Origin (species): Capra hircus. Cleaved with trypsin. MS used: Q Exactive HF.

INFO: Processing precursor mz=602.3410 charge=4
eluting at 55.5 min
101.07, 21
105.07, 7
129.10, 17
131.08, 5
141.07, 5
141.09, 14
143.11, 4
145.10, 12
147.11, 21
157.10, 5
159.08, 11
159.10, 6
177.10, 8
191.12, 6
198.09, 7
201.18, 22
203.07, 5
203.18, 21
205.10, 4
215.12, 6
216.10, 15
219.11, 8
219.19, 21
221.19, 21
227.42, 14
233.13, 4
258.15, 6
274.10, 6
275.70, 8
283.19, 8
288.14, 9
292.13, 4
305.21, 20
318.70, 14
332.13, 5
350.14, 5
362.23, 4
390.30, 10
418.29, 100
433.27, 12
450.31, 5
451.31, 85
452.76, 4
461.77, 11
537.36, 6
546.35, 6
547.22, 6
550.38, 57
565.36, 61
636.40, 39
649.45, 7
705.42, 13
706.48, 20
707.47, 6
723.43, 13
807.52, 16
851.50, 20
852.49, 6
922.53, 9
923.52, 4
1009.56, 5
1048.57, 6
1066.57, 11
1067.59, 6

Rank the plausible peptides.
[iTRAQ8plex]-IFASQASGFSDALTGVVK[iTRAQ8plex] (99%)

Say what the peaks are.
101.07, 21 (imm Q)
105.07, 7 (?)
129.10, 17 (int GV-CO)
131.08, 5 (int AS-CO)
141.07, 5 (int AS-H2O)
141.09, 14 (?)
143.11, 4 (?)
145.10, 12 (?)
147.11, 21 (?)
157.10, 5 (int GV)
159.08, 11 (int AS)
159.10, 6 (?)
177.10, 8 (int GF-CO)
191.12, 6 (int FA-CO)
198.09, 7 (int SQ-H2O)
201.18, 22 (?)
203.07, 5 (int SD)
203.18, 21 (?)
205.10, 4 (int GF)
215.12, 6 (?)
216.10, 15 (int SQ)
219.11, 8 (int FA)
219.19, 21 (?)
221.19, 21 (?)
227.42, 14 (?)
233.13, 4 (?)
258.15, 6 (int TGV)
274.10, 6 (int SDA)
275.70, 8 (y2++)
283.19, 8 (?)
288.14, 9 (?)
292.13, 4 (int SGF)
305.21, 20 (?)
318.70, 14 (?)
332.13, 5 (?)
350.14, 5 (?)
362.23, 4 (?)
390.30, 10 (a1)
418.29, 100 (b1)
433.27, 12 (?)
450.31, 5 (?)
451.31, 85 (y1)
452.76, 4 (?)
461.77, 11 (?)
537.36, 6 (a2)
546.35, 6 (?)
547.22, 6 (?)
550.38, 57 (y2)
565.36, 61 (b2)
636.40, 39 (b3)
649.45, 7 (y3)
705.42, 13 (b4-H2O)
706.48, 20 (y4)
707.47, 6 (?)
723.43, 13 (b4)
807.52, 16 (y5)
851.50, 20 (b5)
852.49, 6 (?)
922.53, 9 (b6)
923.52, 4 (?)
1009.56, 5 (b7)
1048.57, 6 (b8-H2O)
1066.57, 11 (b8)
1067.59, 6 (?)

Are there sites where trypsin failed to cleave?
The peptide contains none.

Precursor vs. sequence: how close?
The deviation from the calculated m/z of 602.3427 is -2.8 ppm.

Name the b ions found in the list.
b1, b2, b3, b4, b5, b6, b7 and b8.

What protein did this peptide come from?
Collagen alpha-1(XIV) chain (COL14A1, A0A452FPV4), residues 900 to 917 (other genes whose proteins hold it: 7).